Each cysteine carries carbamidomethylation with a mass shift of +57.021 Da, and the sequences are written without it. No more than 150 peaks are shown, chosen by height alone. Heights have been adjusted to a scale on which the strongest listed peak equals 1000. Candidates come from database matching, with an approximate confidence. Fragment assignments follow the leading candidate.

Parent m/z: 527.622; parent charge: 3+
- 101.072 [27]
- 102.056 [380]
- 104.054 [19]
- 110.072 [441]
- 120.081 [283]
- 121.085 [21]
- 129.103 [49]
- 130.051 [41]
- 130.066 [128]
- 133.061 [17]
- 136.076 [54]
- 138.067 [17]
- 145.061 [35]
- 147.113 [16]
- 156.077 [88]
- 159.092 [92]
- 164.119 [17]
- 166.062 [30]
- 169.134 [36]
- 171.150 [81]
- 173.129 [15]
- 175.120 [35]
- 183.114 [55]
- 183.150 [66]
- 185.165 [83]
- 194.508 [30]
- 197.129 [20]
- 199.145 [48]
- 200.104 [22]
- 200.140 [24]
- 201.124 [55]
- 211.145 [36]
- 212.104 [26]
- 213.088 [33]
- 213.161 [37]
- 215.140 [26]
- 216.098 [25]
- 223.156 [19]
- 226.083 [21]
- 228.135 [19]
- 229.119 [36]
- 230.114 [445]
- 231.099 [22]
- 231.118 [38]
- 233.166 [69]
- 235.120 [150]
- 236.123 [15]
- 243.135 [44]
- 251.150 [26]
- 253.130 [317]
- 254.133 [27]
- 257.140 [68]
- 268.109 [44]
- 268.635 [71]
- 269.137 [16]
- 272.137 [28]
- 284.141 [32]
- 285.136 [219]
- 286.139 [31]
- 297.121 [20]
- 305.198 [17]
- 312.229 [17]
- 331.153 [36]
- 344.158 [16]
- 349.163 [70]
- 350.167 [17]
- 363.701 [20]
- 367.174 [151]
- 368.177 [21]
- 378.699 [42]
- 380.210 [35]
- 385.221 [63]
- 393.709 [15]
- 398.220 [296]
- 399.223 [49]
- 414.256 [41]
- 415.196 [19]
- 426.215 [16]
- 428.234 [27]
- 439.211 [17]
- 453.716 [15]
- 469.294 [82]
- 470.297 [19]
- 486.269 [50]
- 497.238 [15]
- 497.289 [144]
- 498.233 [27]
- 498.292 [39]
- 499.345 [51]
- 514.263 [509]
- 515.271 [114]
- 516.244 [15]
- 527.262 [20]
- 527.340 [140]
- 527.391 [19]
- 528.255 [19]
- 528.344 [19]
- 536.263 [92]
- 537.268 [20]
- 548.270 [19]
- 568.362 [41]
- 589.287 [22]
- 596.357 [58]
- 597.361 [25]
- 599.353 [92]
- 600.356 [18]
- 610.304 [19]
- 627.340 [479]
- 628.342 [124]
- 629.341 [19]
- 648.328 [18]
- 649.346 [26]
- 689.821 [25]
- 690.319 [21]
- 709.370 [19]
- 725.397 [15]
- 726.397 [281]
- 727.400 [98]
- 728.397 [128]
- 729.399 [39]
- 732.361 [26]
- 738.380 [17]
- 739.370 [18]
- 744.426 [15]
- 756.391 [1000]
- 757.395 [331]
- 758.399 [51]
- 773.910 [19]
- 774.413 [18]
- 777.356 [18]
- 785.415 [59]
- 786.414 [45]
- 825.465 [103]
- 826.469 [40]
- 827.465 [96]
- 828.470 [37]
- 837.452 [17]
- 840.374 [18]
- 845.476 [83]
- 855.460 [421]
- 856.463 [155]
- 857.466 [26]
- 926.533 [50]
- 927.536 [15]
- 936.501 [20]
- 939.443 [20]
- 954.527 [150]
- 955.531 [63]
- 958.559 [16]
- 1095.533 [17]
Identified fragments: {"102.056": "imm E", "110.072": "imm H", "120.081": "imm F", "121.085": "imm F M+1", "133.061": "y1", "171.150": "int(VV-CO)", "185.165": "int(VL-CO)", "199.145": "int(VV)", "201.124": "int(DL-CO)", "212.104": "y2-H2O", "213.088": "y2-NH3", "213.161": "int(VL)", "215.140": "int(LE-CO)", "229.119": "int(DL)", "230.114": "y2", "231.118": "y2 M+1", "235.120": "int(HP)", "236.123": "int(HP) M+1", "243.135": "int(LE)", "257.140": "int(FH-CO)", "272.137": "b2", "285.136": "int(FH)", "286.139": "int(FH) M+1", "312.229": "int(VVL)", "349.163": "y3-H2O", "350.167": "y3-H2O M+1", "363.701": "y6 2+", "367.174": "y3", "368.177": "y3 M+1", "378.699": "b6 2+", "385.221": "b3", "398.220": "int(LFH)", "399.223": "int(LFH) M+1", "428.234": "b7 2+", "486.269": "a4", "497.238": "b4-NH3", "497.289": "int(VLFH)", "498.292": "int(VLFH) M+1", "514.263": "b4", "515.271": "b4 M+1", "610.304": "y5-NH3", "709.370": "y6-NH3", "726.397": "y6", "727.400": "y6 M+1", "728.397": "a6", "729.399": "a6 M+1", "738.380": "b6-H2O", "739.370": "b6-NH3", "756.391": "b6", "757.395": "b6 M+1", "758.399": "b6 M+2", "825.465": "y7", "826.469": "y7 M+1", "827.465": "a7", "828.470": "a7 M+1", "837.452": "b7-H2O", "855.460": "b7", "856.463": "b7 M+1", "857.466": "b7 M+2", "926.533": "a8", "927.536": "a8 M+1", "954.527": "b8", "955.531": "b8 M+1"}
What it could be: {"RDLEIEVVLFHPN": 0.99}
PTMs: none
Elemental formula: C72H113N19O21
Calculated mass: 1579.8358 Da
Backbone bonds with an ion: 9 of 12
Source protein: Complement factor B (CFB, P00751)
Position in protein: 546-558
Taxon: Homo sapiens
Measured neutral mass: 1579.844 Da

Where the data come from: Species sampled: Homo sapiens. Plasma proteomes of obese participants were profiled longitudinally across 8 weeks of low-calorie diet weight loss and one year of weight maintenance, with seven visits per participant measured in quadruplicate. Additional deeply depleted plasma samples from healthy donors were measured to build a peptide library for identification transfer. Ion dissociation was performed by HCD.